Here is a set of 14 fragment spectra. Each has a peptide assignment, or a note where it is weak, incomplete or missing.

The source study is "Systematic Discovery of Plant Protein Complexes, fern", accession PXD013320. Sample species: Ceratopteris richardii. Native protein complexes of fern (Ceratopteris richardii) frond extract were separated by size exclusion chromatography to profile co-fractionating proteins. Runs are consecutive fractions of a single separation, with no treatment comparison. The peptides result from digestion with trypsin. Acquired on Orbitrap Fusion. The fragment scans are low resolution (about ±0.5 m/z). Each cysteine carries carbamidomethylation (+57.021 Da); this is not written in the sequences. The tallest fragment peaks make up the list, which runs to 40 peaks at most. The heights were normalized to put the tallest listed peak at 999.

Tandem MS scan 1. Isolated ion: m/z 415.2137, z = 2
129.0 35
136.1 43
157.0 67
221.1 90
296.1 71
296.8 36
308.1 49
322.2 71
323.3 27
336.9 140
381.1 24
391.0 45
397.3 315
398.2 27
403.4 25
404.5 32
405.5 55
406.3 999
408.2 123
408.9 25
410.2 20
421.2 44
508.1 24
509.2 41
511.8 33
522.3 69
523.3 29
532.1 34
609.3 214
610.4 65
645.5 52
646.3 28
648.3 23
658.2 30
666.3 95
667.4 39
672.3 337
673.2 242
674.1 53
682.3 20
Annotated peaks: 406.3 p-18^2 | 609.3 y5 | 666.3 y6 | 221.1 b2 | 322.2 y2 | 522.3 y4 | 610.4 y5 iso1 | 308.1 b3 | 421.2 y3 | 667.4 y6 iso1 | 523.3 y4 iso1 | 648.3 y6-18
Ranked matches:
- YGSTVFR (firm)
Calculated monoisotopic mass: 828.4130 Da
Bonds covered: 5 of 6
Precursor neutral mass: 828.413 Da

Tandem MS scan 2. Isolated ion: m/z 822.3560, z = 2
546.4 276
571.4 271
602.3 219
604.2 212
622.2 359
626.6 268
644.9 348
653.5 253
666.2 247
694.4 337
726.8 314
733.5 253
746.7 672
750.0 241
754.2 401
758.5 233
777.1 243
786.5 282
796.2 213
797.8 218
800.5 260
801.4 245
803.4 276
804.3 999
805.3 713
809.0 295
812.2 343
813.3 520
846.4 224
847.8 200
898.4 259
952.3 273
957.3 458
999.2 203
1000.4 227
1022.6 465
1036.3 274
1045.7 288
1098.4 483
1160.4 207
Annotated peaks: 746.7 y6 | 813.3 p-18^2 | 1098.4 b9 | 1022.6 y8 | 622.2 b5 | 546.4 y4 | 898.4 b7 | 604.2 b5-18
Ranked matches:
- DM[Oxidation]MDIEFTVQENR (tentative)
- DMM[Oxidation]DIEFTVQENR (speculative)
The doubt is over which residue is modified.
Precursor neutral mass: 1642.697 Da

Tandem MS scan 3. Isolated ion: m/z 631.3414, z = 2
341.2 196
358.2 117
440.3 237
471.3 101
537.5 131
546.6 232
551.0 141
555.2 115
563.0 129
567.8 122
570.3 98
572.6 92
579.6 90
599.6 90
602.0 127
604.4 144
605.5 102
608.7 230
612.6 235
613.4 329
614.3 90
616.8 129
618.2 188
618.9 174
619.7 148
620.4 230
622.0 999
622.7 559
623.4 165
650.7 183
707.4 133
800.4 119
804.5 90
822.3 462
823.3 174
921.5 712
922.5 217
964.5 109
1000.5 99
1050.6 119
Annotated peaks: 622.0 p-18^2 | 921.5 y9 | 822.3 y8 | 440.3 b5 | 620.4 y6 | 922.5 y9 iso1 | 341.2 b4 | 823.3 y8 iso1 | 707.4 y7 | 800.4 b9 | 555.2 b6 | 1000.5 b11
Ranked matches:
- GGLIVDSGTTVSR (firm)
Calculated monoisotopic mass: 1260.6674 Da
Bonds covered: 6 of 12
Precursor neutral mass: 1260.668 Da

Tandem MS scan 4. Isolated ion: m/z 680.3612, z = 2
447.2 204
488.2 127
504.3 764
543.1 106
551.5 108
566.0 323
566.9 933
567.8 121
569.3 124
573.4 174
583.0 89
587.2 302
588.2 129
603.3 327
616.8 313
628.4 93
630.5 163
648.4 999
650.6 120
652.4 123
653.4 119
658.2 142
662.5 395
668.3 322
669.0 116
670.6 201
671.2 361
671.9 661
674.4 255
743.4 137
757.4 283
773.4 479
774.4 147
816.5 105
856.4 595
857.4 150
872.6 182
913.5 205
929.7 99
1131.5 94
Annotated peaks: 504.3 y5 | 856.4 b9 | 773.4 y8 | 671.2 p-18^2 | 603.3 y6 | 668.3 b7-18 | 587.2 b6 | 757.4 b8 | 674.4 y7 | 913.5 b10 | 447.2 y4 | 872.6 y9 | 573.4 y12^2 | 857.4 b9 iso1 | 774.4 y8 iso1 | 588.2 b6 iso1 | 488.2 b5 | 569.3 b6-18
Ranked matches:
- DVSGEVVAVGNSVK (firm)
Calculated monoisotopic mass: 1358.7042 Da
Bonds covered: 7 of 13
Precursor neutral mass: 1358.708 Da

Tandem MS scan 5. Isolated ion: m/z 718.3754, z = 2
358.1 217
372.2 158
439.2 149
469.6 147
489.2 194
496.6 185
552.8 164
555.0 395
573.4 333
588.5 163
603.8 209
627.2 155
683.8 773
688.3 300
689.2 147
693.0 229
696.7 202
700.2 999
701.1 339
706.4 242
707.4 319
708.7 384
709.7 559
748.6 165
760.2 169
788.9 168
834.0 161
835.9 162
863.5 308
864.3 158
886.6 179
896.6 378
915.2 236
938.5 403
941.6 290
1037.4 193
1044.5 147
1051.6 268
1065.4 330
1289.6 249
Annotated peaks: 709.7 p-18^2 | 938.5 y8 | 573.4 y5 | 863.5 b8 | 688.3 y6 | 1051.6 y9 | 1289.6 b12 | 748.6 b7 | 689.2 y6 iso1
Ranked matches:
- DVAVLHIDAPEEK (good)
Calculated monoisotopic mass: 1434.7355 Da
Bonds covered: 5 of 12
Precursor neutral mass: 1434.736 Da

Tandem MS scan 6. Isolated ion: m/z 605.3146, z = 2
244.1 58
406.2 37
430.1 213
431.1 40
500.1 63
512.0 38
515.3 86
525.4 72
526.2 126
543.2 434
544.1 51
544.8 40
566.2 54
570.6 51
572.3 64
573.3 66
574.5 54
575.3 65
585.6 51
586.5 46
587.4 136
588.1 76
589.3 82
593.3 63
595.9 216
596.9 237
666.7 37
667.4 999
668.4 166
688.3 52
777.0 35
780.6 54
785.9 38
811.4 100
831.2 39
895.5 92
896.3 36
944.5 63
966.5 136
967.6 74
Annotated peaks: 667.4 y6 | 543.2 b5 | 430.1 b4 | 668.4 y6 iso1 | 966.5 y9 | 526.2 b5-17 | 895.5 y8 | 515.3 a5 | 967.6 y9 iso1 | 244.1 b2 | 780.6 y7 | 544.1 b5 iso1 | 431.1 b4 iso1
Ranked matches:
- NEADIPPNALR (firm)
Calculated monoisotopic mass: 1208.6149 Da
Bonds covered: 4 of 10
Precursor neutral mass: 1208.615 Da

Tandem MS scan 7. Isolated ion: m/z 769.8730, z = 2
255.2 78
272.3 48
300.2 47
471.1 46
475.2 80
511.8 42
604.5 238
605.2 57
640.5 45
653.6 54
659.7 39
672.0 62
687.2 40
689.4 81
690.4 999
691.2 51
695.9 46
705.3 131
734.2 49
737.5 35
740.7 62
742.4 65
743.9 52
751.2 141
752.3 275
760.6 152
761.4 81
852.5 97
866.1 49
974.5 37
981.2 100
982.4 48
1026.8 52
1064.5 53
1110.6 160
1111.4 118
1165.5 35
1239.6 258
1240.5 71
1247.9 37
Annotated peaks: 1239.6 y10 | 604.5 y5 | 1110.6 y9 | 760.6 p-18^2 | 705.3 y6 | 1111.4 y9 iso1 | 852.5 y7 | 475.2 y4 | 1240.5 y10 iso1 | 1064.5 b8 | 272.3 a2 | 300.2 b2 | 687.2 b5 | 1165.5 b9
Ranked matches:
- WLEEEFTETVQK (firm)
Calculated monoisotopic mass: 1537.7300 Da
Bonds covered: 7 of 11
Precursor neutral mass: 1537.731 Da

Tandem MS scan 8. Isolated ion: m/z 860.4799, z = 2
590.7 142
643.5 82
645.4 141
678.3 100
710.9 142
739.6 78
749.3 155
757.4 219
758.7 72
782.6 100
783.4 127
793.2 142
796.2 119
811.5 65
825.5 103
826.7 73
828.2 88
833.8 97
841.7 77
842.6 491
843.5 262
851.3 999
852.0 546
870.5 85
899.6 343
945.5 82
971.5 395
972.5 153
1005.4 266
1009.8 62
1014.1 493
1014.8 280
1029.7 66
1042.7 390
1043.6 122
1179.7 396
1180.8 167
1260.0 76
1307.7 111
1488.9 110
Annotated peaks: 851.3 p-18^2 | 1179.7 y11 | 971.5 y9 | 1042.7 y10 | 757.4 y7 | 1180.8 y11 iso1 | 749.3 b7 | 972.5 y9 iso1 | 710.9 y13^2 | 645.4 y12-18^2 | 1043.6 y10 iso1 | 796.2 y15^2 | 1307.7 y12 | 1488.9 b14 | 678.3 b6 | 870.5 y8 | 643.5 y6 | 945.5 b9-18 | 739.6 y7-18 | 758.7 y14-18^2
Ranked matches:
- EGIIQHATINNLAIGR (firm)
Calculated monoisotopic mass: 1718.9428 Da
Bonds covered: 10 of 15
Precursor neutral mass: 1718.945 Da

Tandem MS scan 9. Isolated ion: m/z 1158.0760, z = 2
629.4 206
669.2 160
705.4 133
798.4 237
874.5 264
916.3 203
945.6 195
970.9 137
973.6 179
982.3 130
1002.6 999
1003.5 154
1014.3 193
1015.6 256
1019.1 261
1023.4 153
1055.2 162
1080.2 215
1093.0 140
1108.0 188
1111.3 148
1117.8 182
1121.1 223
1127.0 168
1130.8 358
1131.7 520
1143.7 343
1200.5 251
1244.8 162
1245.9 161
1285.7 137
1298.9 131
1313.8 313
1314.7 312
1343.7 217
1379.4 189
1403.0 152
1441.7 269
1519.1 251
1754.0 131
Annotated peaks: 1002.6 y10 | 1313.8 b12 | 1314.7 b12 iso1 | 1441.7 b14 | 874.5 y8 | 1200.5 b11 | 1343.7 y13 | 945.6 y9 | 1244.8 y12 | 1003.5 y10 iso1 | 1285.7 a12
Ranked matches:
- VYGEGSSEYVEIGAGDLVVFPK (good)
Calculated monoisotopic mass: 2314.1369 Da
Bonds covered: 6 of 21
Precursor neutral mass: 2314.137 Da

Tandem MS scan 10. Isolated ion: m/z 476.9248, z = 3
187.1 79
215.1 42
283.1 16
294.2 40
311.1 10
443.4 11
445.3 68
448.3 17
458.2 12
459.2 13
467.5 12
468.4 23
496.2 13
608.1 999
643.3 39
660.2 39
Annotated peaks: 608.1 y11^2 | 187.1 a2 | 215.1 b2
Ranked matches:
- TIGGDLQGVHYIR (tentative)
Precursor neutral mass: 1427.753 Da

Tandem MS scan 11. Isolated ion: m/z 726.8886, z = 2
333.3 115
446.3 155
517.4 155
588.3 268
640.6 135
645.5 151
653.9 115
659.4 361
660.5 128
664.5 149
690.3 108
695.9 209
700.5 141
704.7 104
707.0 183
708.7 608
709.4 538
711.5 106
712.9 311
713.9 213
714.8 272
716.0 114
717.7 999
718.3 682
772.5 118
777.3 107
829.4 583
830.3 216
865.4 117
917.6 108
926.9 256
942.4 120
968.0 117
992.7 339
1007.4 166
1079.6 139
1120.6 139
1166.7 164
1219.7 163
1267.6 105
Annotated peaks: 717.7 p-18^2 | 829.4 y9 | 659.4 y7 | 992.7 y10 | 588.3 y6 | 830.3 y9 iso1 | 1007.4 b11 | 1166.7 y12 | 1219.7 b13 | 446.3 y4 | 517.4 y5 | 1079.6 y11 | 1120.6 b12 | 660.5 y7 iso1 | 772.5 y8 | 865.4 b9 | 333.3 y3 | 777.3 b8-17 | 1267.6 y13
Ranked matches:
- ANTSSYGLAAAIVSK (firm)
Calculated monoisotopic mass: 1451.7620 Da
Bonds covered: 12 of 14
Precursor neutral mass: 1451.763 Da

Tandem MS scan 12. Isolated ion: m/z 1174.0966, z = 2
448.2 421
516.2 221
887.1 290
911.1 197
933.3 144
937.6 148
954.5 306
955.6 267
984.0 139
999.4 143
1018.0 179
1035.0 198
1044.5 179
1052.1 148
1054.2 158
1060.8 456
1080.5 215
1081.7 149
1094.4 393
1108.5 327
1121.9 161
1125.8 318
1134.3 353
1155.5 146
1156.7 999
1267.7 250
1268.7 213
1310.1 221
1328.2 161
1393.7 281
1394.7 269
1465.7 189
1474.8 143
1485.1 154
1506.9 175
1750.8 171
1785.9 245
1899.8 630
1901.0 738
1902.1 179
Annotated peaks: 1901.0 b17 iso1 | 1899.8 b17 | 448.2 y4 | 954.5 b8 | 1393.7 y13 | 1394.7 y13 iso1 | 1267.7 b11 | 516.2 b4 | 1080.5 y10 | 1268.7 b11 iso1 | 1506.9 y14 | 1081.7 y10 iso1 | 937.6 b8-17
Ranked matches:
- RDEDLLVLPTDAALFDDPGFK (good)
Calculated monoisotopic mass: 2346.1743 Da
Bonds covered: 5 of 20
Precursor neutral mass: 2346.179 Da

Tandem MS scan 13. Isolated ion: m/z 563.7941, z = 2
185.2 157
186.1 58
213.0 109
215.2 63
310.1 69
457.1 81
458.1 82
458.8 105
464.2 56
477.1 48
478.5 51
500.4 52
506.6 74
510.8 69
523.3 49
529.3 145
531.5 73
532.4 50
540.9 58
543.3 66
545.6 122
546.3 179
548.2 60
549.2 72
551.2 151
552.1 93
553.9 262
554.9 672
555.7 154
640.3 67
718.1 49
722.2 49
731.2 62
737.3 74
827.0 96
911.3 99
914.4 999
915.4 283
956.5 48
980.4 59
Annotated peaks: 914.4 y8 | 554.9 p-18^2 | 915.4 y8 iso1 | 185.2 a2 | 213.0 b2 | 827.0 y7 | 458.1 y8^2 | 310.1 y2 | 980.4 b9
Ranked matches:
- VISGM[Oxidation]DVVYK (firm)
Calculated monoisotopic mass: 1125.5740 Da
Bonds covered: 4 of 9
Precursor neutral mass: 1125.574 Da

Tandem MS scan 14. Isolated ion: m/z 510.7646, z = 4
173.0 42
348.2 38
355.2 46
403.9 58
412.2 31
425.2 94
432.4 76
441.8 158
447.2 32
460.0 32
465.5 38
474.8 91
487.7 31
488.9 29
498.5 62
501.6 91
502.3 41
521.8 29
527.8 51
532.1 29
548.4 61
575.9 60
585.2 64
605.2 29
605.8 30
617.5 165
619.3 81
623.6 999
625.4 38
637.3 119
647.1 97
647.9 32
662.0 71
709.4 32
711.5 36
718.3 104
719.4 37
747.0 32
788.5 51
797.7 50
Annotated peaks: 623.6 y19^3 | 617.5 y19-18^3 | 441.8 b13^3 | 718.3 y8 | 647.1 y20^3 | 474.8 b14^3 | 619.3 y7 | 662.0 b13^2 | 548.4 y6 | 173.0 b2 | 348.2 y4 | 719.4 y8 iso1 | 711.5 b14^2 | 447.2 y5 | 747.0 b15^2
Ranked matches:
- TADGDEGGKHQLIVATVSGGK (firm)
Calculated monoisotopic mass: 2039.0283 Da
Bonds covered: 7 of 20
Precursor neutral mass: 2039.029 Da